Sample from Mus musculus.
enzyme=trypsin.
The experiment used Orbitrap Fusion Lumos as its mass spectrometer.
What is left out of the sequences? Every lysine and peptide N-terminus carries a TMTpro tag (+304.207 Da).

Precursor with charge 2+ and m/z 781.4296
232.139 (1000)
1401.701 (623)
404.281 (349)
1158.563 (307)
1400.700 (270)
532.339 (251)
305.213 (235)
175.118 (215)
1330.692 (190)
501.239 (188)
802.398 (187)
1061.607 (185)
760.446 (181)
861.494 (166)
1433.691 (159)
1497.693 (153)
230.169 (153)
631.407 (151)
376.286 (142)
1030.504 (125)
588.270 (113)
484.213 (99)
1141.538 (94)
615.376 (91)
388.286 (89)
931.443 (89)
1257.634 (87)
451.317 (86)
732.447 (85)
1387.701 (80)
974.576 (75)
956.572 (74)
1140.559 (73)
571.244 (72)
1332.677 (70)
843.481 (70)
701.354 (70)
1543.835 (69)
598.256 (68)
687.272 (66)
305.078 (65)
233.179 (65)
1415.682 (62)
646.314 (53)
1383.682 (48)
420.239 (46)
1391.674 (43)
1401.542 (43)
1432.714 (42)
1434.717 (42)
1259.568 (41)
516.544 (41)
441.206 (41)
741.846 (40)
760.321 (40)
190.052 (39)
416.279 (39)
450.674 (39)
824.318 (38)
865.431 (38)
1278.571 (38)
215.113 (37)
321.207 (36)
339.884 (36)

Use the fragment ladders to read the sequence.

From precursor m/z 781.4296 and charge 2+, the neutral mass comes to 1560.845 Da.

In the y series, reading runs from the C-terminus and begins at water plus a proton (19.018):
y1 175.118: +156.100 = R
y2 232.139: +57.021 = G
y 501.239: +269.100 = residues left unassigned
y 588.270: +87.031 = S
y 701.354: +113.084 = L/I
y 802.398: +101.044 = T
y 931.443: +129.045 = E
y 1030.504: +99.061 = V
y 1158.563: +128.059 = Q
MH+ - last y ion: 403.29 = V with the terminal +304.21

From a start of one proton (1.007), the b ions read from the N-terminal end:
b1 404.281: +403.274 = V with the terminal +304.21
b2 532.339: +128.058 = Q
b3 631.407: +99.068 = V
b4 760.446: +129.039 = E
b5 861.494: +101.048 = T
b6 974.576: +113.082 = L/I
b7 1061.607: +87.031 = S

Combined: VQVETLS(269.100 Da)GR. These steps give only the mass of each gap. Mass does not tell L from I, so L stands for either.

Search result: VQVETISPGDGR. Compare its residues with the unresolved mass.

PGD weighs 269.101, for the gap of 269.100.
Its calculated mass is 1560.843 Da, and the precursor gives 1560.845.

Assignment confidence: confident
Peak assignments:
y1 175.118
y2-NH3 215.113
y2 232.139
intact tag 305.213
a1 376.286
b1 404.281
y5-NH3 484.213
y5 501.239
b2 532.339
y6-NH3 571.244
y6 588.270
b3 631.407
y7 701.354
b4 760.446
y8 802.398
b5-H2O 843.481
b5 861.494
y9 931.443
b6-H2O 956.572
b6 974.576
y10 1030.504
b7 1061.607
y11-H2O 1140.559
y11-NH3 1141.538
y11 1158.563